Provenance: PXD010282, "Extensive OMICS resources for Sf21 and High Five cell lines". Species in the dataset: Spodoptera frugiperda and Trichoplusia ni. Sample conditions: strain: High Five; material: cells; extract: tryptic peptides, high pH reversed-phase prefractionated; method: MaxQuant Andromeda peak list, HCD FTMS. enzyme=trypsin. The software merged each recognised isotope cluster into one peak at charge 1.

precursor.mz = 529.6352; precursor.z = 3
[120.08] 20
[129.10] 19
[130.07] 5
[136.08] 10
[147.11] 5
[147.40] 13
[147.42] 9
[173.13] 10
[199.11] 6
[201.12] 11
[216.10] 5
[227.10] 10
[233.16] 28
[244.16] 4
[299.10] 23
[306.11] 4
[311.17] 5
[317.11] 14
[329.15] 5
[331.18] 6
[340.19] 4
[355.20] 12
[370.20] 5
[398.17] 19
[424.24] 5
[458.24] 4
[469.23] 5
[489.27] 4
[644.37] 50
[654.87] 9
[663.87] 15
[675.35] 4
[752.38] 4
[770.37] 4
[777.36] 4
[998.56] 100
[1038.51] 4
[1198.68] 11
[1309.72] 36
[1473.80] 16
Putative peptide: LFQSLPEKPATTVR
How sure: 0.90
Chemical formula: C72H119N19O21 | Calculated monoisotopic mass: 1585.8828 Da | Matched intensity: 64% | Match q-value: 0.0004 | From protein: DNA mismatch repair protein Msh2 (LOC113498334, A0A7E5W1F4) | Location: 23-36 | Organism: Trichoplusia ni
Assignments:
mz,ion
998.56,y9+
644.37,y6+
1309.72,y12-NH3+
233.16,a2+
120.08,imm F
1473.80,y13+
663.87,y12++
355.20,internal PEK
1198.68,y11+
201.12,internal SL
227.10,internal PE
173.13,internal SL-CO
199.11,internal PE-CO
216.10,internal QS
458.24,b4-H2O+
340.19,internal LPE